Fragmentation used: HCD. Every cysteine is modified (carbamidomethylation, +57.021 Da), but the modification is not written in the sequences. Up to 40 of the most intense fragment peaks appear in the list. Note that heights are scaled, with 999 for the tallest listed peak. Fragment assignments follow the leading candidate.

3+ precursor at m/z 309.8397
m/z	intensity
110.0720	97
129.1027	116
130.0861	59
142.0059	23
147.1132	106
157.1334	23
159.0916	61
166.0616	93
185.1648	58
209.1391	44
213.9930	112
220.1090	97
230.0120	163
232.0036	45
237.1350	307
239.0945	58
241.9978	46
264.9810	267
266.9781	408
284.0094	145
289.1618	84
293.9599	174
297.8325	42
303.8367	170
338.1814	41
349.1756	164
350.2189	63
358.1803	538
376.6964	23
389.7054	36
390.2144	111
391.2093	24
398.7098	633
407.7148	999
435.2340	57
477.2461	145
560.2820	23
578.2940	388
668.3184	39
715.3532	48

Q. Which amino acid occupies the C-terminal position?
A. Lysine [K].

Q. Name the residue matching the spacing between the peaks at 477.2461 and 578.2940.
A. The spacing of 101.0479 matches threonine (T), whose residue mass is 101.0477.

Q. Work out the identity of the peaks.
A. 147.1132 is y1 +K | 390.2144 is y3 +GW | 477.2461 is y4 +S | 578.2940 is y5 +T | 715.3532 is y6 +H | 358.1803 is y6(2+) | 407.7148 is y7(2+) +V | 350.2189 is b3 +LVH | 129.1027 is y1-18 | 130.0861 is y1-17 | 560.2820 is y5-18 | 349.1756 is y6-18(2+) | 398.7098 is y7-18(2+) | 289.1618 is b6-18(2+) | 185.1648 is a2 | 303.8367 is prec-18(3+) | 209.1391 is int(VH-28) | 237.1350 is int(VH) | 338.1814 is int(VHT) | 110.0720 is imm H | 159.0916 is imm W

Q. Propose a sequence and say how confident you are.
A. {"LVHTSGWK": "confident"}

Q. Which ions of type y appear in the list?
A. y1, y3, y4, y5, y6 and y7.